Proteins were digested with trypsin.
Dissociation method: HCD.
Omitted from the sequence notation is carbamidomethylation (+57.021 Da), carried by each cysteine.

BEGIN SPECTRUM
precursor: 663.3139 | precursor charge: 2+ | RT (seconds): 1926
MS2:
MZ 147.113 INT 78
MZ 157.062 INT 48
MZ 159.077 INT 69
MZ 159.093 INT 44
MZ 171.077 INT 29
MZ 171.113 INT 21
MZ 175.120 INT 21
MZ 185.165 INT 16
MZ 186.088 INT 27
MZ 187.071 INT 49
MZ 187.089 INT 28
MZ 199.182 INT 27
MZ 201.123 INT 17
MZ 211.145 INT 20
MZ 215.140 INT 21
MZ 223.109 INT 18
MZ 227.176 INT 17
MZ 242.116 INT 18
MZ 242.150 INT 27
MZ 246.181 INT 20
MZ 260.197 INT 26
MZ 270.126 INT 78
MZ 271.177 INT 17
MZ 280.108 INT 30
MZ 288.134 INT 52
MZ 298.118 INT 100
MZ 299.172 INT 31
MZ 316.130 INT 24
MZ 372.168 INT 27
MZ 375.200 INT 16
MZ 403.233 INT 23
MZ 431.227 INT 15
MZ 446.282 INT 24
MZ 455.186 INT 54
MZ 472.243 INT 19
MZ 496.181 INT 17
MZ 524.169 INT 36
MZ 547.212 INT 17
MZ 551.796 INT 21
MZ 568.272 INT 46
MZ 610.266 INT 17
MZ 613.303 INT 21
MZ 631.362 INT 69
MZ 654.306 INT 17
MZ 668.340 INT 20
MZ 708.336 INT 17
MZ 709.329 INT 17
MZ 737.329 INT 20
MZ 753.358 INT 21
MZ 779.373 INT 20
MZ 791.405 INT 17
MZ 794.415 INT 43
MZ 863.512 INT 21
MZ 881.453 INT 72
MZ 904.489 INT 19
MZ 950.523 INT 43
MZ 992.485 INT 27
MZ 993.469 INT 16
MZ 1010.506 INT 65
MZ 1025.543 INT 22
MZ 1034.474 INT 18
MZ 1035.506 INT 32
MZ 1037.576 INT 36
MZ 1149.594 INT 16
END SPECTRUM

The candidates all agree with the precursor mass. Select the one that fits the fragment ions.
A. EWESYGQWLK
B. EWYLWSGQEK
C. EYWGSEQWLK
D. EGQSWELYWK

A. Series b and y, matched ions: 8 for A, 3 for B, 3 for C and 2 for D.

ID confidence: high, 99%
Labelled peaks:
147.113: y1
260.197: y2
446.282: y3
631.362: y5
794.415: y6
881.453: y7
1010.506: y8
316.130: b2
992.485: y8-H2O
993.469: y8-NH3
298.118: b2-H2O
288.134: a2
654.306: prec-H2O++
372.168: GQW internal
159.093: immonium W